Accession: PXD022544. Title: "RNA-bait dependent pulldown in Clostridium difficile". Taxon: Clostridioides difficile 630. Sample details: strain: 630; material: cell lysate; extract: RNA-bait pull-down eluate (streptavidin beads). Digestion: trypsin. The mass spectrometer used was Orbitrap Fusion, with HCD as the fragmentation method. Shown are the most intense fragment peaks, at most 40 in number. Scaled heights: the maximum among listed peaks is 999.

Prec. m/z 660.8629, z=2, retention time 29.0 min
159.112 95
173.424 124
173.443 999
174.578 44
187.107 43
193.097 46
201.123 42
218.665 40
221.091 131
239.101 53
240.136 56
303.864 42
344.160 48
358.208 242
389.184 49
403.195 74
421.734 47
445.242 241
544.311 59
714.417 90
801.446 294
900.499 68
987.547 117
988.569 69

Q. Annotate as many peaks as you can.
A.
m/z 801.446: y8
m/z 358.208: y3
m/z 445.242: y4
m/z 221.091: b2
m/z 987.547: y10
m/z 159.112: internal SV-CO
m/z 714.417: y7
m/z 403.195: b4-H2O
m/z 900.499: y9
m/z 544.311: y5
m/z 193.097: a2
m/z 187.107: internal SV
m/z 201.123: internal LS

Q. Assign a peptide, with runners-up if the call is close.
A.
1. YGLSVSGIVSPNK: very strong

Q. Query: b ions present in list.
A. b2.

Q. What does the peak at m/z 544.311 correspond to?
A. It is y5 at m/z 544.311: the last 5 residues (VSPNK), charge 1+.

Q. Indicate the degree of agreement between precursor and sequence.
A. Since the calculated m/z is 660.8615, the error works out to +2.1 ppm.